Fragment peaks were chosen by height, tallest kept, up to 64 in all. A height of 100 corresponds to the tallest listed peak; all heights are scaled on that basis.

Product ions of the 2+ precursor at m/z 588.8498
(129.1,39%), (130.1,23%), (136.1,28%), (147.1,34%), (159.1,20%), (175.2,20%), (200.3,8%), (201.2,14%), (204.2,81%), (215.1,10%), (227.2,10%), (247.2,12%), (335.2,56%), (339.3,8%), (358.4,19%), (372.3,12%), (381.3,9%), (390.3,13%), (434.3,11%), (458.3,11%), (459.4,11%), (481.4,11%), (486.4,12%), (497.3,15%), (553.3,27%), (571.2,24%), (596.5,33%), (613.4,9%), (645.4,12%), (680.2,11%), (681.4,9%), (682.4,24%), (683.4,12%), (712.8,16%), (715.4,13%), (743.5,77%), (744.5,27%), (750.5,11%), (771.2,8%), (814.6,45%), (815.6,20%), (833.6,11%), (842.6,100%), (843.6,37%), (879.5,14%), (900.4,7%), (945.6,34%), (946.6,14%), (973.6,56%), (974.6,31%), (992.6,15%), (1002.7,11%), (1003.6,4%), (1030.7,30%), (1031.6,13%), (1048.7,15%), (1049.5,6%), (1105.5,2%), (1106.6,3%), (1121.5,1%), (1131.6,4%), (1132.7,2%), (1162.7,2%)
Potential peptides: {"AGRVLVFVMGK": 0.98}
Formula: C54H93N15O12S
Monoisotopic mass: 1175.6849 Da
Explained intensity: 52%
Bonds covered: 7 of 10
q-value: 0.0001
Source protein: Profilin-2 (PFN2, P35080)
Position in protein: 106-116
Protein's organism: Homo sapiens
Neutral mass: 1175.685 Da
Assigned peaks:
129.1  b2+
147.1  y1+
204.2  y2+
335.2  y3+
372.3  b7++
434.3  y4+
497.3  b5+
596.5  b6+
743.5  b7+
744.5  b7+ isotope
842.6  b8+
843.6  b8+ isotope
973.6  b9+
974.6  b9+ isotope
1030.7  b10+
1048.7  y9+
1049.5  y9+ isotope

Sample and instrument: The biological material was derived from Homo sapiens. The study asks which proteins associate with the CTP synthetase CTPS1. GFP-tagged CTPS1 or GFP alone was stably expressed in CTPS1-knockout HEK293T cells and pulled down with anti-GFP beads for interactor identification by LC-MS/MS, with four independent samples per bait. Sample details: strain: HEK293T; material: cells; extract: GFP-Trap immunoprecipitate, on-bead tryptic digest. enzyme=trypsin. The peptide ions were fragmented by HCD; the mass spectrometer was Orbitrap Fusion. Expect fragment mass errors of up to 0.5 m/z.